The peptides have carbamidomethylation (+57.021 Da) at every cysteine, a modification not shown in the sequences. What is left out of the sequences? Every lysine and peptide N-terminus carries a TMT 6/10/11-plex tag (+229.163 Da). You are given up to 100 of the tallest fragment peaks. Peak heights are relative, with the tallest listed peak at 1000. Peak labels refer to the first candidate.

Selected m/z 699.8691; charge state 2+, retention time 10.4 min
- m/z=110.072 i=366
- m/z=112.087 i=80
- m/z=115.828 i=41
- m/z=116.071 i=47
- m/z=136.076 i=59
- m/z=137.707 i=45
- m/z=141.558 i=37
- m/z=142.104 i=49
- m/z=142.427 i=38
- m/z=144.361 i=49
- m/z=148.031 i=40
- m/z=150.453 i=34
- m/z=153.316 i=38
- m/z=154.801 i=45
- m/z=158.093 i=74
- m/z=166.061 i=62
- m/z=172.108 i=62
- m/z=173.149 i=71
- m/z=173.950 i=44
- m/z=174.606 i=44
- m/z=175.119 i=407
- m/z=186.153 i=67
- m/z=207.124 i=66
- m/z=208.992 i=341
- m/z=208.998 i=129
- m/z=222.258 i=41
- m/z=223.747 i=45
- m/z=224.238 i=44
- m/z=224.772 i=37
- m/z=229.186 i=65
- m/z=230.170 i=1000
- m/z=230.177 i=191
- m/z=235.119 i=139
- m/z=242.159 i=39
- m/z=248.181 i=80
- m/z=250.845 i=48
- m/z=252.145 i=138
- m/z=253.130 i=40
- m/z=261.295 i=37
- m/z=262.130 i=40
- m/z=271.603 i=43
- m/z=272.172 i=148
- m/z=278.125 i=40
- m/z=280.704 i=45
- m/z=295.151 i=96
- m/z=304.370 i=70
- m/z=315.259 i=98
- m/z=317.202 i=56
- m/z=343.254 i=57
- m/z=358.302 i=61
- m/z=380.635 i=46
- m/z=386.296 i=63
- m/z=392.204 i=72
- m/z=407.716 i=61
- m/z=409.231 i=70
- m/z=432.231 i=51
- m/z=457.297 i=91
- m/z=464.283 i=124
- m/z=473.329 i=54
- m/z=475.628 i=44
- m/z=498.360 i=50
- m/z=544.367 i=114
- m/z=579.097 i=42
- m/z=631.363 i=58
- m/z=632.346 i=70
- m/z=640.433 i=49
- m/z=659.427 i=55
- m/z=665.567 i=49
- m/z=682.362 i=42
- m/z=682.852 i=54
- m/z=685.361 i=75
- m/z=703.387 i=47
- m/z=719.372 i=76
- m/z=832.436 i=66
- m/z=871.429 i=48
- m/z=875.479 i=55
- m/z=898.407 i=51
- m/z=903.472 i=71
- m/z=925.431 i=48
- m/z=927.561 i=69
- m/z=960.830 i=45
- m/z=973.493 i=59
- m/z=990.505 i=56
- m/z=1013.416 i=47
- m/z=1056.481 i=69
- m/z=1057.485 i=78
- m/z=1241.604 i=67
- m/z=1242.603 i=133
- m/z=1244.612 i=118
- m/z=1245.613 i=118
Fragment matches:
175.12,y1
409.23,y3
1056.48,y10
343.25,b1
457.30,b2
631.36,b4
832.44,b6
903.47,b7
990.51,b8
158.09,y1-NH3
295.15,y2-NH3
392.20,y3-NH3
315.26,a1
875.48,a7
110.07,H immonium
112.09,R-NH3 immonium
230.17,whole tag
1057.49,y10 M+1
Best match: LNSSNSASPHR
Conf.: 99%
Protein's organism: Homo sapiens; Observed mass: 1397.724 Da

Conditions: Species of origin: Homo sapiens. Experimental condition: run type: fraction series; material: cells; fraction: 8. The proteins were cleaved with trypsin. Instrument: Q Exactive HF (fragmentation by HCD).